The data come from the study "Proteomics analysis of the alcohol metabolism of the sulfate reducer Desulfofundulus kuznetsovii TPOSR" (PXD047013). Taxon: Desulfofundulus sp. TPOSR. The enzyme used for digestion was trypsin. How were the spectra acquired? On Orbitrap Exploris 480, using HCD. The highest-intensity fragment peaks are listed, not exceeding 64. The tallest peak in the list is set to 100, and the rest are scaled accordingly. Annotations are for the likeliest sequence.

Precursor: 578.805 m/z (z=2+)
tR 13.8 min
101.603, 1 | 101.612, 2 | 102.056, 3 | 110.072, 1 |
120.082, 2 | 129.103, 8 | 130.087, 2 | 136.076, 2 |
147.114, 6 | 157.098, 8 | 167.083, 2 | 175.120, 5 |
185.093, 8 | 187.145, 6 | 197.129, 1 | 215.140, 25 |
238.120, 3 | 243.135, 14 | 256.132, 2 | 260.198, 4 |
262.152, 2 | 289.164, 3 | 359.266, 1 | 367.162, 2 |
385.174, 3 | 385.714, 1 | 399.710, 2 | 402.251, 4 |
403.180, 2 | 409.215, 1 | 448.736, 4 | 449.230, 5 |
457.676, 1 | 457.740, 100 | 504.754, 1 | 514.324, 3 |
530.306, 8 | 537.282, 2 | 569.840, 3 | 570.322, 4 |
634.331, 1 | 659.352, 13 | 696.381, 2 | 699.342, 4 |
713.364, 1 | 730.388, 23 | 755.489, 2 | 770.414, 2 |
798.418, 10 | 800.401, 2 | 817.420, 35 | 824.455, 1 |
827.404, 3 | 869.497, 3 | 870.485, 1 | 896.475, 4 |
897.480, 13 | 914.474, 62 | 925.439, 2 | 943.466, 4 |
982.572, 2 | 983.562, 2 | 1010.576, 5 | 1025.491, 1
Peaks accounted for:
ion	m/z
y(1) +R	175.120
y(2) +N	289.164
y(3) +L	402.251
y(4) +Q	530.306
y(5) +E	659.352
y(6) +A	730.388
y(7) +S	817.420
y(7)^2	409.215
y(8) +P	914.474
y(8)^2	457.740
b(2) +LE	243.135
y(6)-NH3	713.364
y(7)-NH3	800.401
y(8)-H2O^2	448.736
y(8)-NH3^2	449.230
a(2)	215.140
int(PS-CO)	157.098
int(PS-H2O)	167.083
int(PS)	185.093
int(PSA-H2O)	238.120
int(PSA)	256.132
int(EPSA)	385.174
E immonium	102.056
Putative peptide: LEPSAEQLNR - 0.99
Modifications: none; Elemental formula: C48H81N15O18; Calculated mass: 1155.5884 Da; Intensity explained: 73%; Bonds covered: 8 of 9; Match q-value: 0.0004; Protein match: Acetolactate synthase (SAMN02745219_01104, A0A1M6E5E3); Observed mass: 1155.595 Da; Peptide ends: one end was not made by the enzyme; Residues whose order the peaks leave open: L1-E2